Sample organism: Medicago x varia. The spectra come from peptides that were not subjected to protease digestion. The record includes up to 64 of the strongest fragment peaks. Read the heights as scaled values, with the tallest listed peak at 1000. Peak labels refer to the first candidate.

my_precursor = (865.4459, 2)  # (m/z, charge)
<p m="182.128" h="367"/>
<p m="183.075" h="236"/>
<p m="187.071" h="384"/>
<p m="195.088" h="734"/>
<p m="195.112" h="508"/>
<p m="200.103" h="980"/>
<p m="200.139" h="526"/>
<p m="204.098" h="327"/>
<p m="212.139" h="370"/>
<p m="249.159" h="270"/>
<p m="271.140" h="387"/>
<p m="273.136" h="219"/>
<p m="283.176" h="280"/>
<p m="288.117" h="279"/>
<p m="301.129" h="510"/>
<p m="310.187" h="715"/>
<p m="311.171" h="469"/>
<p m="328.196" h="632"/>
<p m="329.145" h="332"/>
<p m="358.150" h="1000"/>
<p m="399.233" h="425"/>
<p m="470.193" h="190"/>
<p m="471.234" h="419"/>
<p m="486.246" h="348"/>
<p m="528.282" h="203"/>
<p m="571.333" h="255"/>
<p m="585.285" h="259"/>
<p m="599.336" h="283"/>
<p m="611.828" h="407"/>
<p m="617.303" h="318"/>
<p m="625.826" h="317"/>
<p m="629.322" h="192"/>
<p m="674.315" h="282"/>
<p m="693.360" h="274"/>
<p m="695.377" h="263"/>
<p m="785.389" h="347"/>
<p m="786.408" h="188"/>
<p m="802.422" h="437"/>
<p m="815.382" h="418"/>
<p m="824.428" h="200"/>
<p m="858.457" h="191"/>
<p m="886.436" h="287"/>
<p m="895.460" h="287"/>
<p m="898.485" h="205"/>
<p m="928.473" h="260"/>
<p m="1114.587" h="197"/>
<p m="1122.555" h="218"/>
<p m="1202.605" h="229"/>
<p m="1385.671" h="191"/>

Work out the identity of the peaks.
204.10 y2 +NA | 617.30 y5 +HYL | 674.32 y6 +G | 802.42 y7 +K | 1202.61 y11 | 200.14 b2 +KA | 328.20 b3 +Q | 399.23 b4 +A | 528.28 b5 +E | 629.32 b6 +T | 815.38 b8 +GE | 928.47 b9 +I | 625.83 b12++ +KGH | 187.07 y2-NH3 | 785.39 y7-NH3 | 898.49 y8-NH3 | 1385.67 y13-NH3 | 182.13 b2-H2O | 310.19 b3-H2O | 311.17 b3-NH3 | 195.09 int GH | 200.10 int AQ | 271.14 int AQA | 273.14 int HY-CO | 288.12 int ETG | 301.13 int HY | 329.15 int QAE | 358.15 int GHY | 471.23 int GHYL | 486.25 int KGHY

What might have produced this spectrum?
{"KAQAETGEIKGHYLNA": "almost certain"}

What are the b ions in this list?
b2, b3, b4, b5, b6, b8, b9 and b12.

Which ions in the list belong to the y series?
y2, y5, y6, y7 and y11.

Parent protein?
Ribulose bisphosphate carboxylase large chain (rbcL, P04991, Medicago sativa), residues 227 to 242 (other genes whose proteins hold it: 9).

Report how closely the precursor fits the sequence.
A theoretical m/z of 865.4470 puts the error at -1.3 ppm.